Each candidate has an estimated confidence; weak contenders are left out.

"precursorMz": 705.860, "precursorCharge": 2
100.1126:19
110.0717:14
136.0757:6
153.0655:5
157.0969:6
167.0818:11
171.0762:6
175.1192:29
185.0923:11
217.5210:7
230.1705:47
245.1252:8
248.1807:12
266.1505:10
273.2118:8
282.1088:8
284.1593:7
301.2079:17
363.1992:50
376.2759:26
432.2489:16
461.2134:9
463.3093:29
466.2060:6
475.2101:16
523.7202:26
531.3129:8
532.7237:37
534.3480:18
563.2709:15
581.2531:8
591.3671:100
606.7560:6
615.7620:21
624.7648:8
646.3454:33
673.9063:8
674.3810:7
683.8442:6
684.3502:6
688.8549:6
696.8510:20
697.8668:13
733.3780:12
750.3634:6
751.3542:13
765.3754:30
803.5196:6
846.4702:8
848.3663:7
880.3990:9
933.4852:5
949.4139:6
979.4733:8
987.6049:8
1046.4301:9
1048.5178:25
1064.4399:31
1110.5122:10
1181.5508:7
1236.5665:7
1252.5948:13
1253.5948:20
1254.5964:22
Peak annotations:
175.12	y_1 +R
363.20	y_3 +TS
765.38	y_7
880.40	y_8 +D
979.47	y_9 +V
1110.51	y_10 +M
301.21	b_1 +(+229.16)-A
432.25	b_2 +M
531.31	b_3 +V
646.35	b_4 +D
733.38	b_5 +S
846.47	b_6 +L
933.49	b_7 +S
1048.52	b_8 +D
245.13	y_2-NH3
273.21	a_1
696.85	parent-H2O^2
230.17	whole tag
Top hit: (+229.16)-AMVDSLSDTSR
ID confidence: 0.99
PTMs: a TMT 6/10/11-plex tag on the N-terminus; Chemical formula: C54[13C]4H100N15[15N]O22S; Matched intensity: 35%; Backbone bonds with an ion: 9 of 10; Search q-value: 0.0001; From protein: Enhancer trap locus 4 (Etl4, A0A8I6GEH8); Position in protein: 1274-1284; Taxon: Rattus norvegicus; Neutral mass: 1409.705 Da

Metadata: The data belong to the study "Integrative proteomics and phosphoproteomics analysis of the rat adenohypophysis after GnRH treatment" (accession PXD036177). The sample comes from Rattus norvegicus. Experimental condition: material: adenohypophysis; multiplexed conditions: negative control and GnRH (gonadorelin) treated. The digest was prepared with trypsin. Instrument and fragmentation method: Q Exactive HF, HCD.